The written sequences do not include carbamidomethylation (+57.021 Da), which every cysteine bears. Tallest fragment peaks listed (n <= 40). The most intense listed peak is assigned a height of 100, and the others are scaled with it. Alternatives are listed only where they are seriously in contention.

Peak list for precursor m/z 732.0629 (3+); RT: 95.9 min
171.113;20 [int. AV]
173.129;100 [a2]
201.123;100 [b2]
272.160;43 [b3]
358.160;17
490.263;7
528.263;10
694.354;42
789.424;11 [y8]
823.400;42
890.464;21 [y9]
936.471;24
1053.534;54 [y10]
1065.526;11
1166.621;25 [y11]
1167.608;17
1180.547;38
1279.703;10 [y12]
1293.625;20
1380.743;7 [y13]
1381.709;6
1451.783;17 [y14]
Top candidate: SLAVGSDIATLIYTSGSTGRPK (confidence 0.90)
PTMs: none
Calculated mass: 2193.1641 Da
Order taken from the database: S1-L2, V4-I8, S15-K22

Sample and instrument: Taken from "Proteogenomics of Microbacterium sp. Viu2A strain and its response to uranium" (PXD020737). Sample: Microbacterium sp. The enzyme used for digestion was trypsin. The mass spectrometer was Q Exactive HF.